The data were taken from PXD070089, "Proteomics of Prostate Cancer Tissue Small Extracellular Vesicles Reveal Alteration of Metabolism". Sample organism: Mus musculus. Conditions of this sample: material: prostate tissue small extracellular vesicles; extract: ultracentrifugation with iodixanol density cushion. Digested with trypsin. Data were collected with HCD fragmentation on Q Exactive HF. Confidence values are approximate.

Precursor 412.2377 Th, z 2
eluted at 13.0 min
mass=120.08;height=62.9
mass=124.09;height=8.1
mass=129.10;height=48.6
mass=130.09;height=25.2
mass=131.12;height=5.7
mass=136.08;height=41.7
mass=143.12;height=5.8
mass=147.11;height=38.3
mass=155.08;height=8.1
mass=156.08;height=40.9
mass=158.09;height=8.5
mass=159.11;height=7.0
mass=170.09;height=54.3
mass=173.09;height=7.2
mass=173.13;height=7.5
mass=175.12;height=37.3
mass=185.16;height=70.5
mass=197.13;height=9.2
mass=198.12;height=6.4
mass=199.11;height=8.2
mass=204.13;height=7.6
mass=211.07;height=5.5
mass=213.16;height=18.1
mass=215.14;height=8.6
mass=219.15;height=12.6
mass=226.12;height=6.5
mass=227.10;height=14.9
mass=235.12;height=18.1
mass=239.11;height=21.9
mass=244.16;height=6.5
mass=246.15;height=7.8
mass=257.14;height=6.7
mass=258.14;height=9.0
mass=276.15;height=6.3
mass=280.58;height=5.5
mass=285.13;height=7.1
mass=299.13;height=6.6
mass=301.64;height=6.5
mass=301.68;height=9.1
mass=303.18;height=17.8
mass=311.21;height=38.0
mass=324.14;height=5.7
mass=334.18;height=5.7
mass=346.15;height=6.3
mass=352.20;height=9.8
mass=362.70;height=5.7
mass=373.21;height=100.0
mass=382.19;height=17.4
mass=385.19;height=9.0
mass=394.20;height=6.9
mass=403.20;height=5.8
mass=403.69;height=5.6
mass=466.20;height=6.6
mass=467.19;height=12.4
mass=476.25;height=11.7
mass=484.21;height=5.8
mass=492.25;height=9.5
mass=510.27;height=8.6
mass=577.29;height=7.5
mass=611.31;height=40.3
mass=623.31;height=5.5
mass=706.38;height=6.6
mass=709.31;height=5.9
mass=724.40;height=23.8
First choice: VLTHPEK [almost certain]
Mods: none; Molecular formula: C37H62N10O11; Calculated monoisotopic mass: 822.4600 Da; Precursor mass error: +1.1 ppm; Matched intensity: 39%; Cleavages seen: 6 of 6; Source protein: Protein disulfide-isomerase A4 (Pdia4, P08003); Position in protein: 349-355; Organism: Mus musculus; Stretches of unproven order: none
Interpreted peaks: y1-18 129.10, y1-17 130.09, y1 147.11, a2 185.16, b2 213.16, y2-18 258.14, y2 276.15, internal-LTH-18 334.18, internal-LTH 352.20, y6^2 362.70, y3 373.21, y4-18 492.25, y4 510.27, y5 611.31, y6 724.40